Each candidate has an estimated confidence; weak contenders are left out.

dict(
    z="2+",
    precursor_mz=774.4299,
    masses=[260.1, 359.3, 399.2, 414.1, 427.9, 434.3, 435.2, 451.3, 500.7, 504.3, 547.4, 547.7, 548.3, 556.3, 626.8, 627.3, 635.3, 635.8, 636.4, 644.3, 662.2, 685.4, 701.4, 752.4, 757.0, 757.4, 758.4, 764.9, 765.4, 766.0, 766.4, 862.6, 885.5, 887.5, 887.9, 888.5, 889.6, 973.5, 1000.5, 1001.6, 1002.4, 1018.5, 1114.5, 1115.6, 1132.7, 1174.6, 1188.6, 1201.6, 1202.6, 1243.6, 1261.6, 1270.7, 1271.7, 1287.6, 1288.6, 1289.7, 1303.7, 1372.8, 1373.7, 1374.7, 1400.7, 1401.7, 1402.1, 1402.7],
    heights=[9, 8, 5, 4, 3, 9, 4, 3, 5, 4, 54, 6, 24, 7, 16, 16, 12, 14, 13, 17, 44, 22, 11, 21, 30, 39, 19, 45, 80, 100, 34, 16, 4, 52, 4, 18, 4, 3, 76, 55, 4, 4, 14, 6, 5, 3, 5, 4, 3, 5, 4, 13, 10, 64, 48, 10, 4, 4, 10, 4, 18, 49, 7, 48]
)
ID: FLNQRVEINSSIK 99%
PTMs: none; Precursor mass error: -1.0 ppm; Explained intensity: 44%; Cleavages seen: 9 of 12; Precursor neutral mass: 1546.845 Da; Stretches of unproven order: N3-V6
Identified fragments: 260.1 y2; 434.3 y4; 435.2 y4 iso1; 500.7 b8(2+); 548.3 y5; 635.3 y11-H2O(2+); 644.3 y6-NH3 or y11(2+); 701.4 b12(2+) or y12(2+); 758.4 b6; 765.4 prec-H2O(2+); 887.5 b7; 1000.5 b8; 1001.6 b8 iso1; 1114.5 b9; 1115.6 b9 iso1; 1201.6 b10; 1202.6 b10 iso1; 1270.7 b11-H2O or y11-NH3; 1287.6 y11; 1373.7 a12; 1400.7 y12; 1401.7 b12

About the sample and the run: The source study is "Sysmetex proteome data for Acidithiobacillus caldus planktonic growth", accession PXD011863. The analysed material came from Acidithiobacillus caldus. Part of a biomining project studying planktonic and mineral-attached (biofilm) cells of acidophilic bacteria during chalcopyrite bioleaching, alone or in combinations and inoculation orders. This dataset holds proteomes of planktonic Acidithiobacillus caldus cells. Sample details: material: planktonic cells. Digested with trypsin. Which instrument? LTQ Orbitrap Elite. Fragment tolerance: 0.5 m/z.